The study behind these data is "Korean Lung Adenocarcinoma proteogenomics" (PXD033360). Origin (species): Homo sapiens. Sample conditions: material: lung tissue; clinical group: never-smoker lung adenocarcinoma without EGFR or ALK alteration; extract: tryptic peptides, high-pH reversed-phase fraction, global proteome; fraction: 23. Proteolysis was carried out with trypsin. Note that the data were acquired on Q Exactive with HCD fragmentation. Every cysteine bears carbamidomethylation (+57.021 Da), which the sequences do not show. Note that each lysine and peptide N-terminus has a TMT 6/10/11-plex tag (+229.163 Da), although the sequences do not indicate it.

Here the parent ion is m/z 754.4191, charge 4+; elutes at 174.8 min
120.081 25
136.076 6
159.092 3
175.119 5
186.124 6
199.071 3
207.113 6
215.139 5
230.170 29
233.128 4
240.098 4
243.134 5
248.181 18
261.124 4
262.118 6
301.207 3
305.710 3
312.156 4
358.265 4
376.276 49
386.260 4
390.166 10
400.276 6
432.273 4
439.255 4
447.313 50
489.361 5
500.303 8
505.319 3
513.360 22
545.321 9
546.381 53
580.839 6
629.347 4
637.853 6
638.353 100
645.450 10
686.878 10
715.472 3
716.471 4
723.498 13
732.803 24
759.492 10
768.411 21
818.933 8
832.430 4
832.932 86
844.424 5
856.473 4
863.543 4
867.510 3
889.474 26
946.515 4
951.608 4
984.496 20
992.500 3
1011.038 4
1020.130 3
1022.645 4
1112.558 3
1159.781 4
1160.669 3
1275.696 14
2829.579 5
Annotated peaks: 376.276 y1, 447.313 y2, 546.381 y3, 645.450 y4, 759.492 y5, 716.471 b2, 863.543 b3, 432.273 b3++, 545.321 b5++, 1160.669 b6, 580.839 b6++, 1275.696 b7, 638.353 b7++, 686.878 b8++, 768.411 b9++, 832.932 b10++, 889.474 b11++, 358.265 y1-H2O, 629.347 b7-H2O++, 215.139 int. EI-CO, 233.128 int. PY-CO, 243.134 int. EI, 261.124 int. PY, 262.118 int. FN, 390.166 int. PYE, 120.081 Imm-F, 136.076 Imm-Y, 230.170 whole tag
Suggested sequence: EKFPEADPYEIIESFNVVAK as its M+2 isotope
Confidence: high, 99%
Mods: only the fixed ones
Elemental formula: C132[13C]12H221N26[15N]3O40
Theoretical neutral mass: 3011.6464 Da
Intensity explained: 71%
Bond coverage: 14 of 19
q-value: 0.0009
From protein: Polyribonucleotide nucleotidyltransferase 1, mitochondrial (PNPT1, Q8TCS8)
Protein positions: 326-345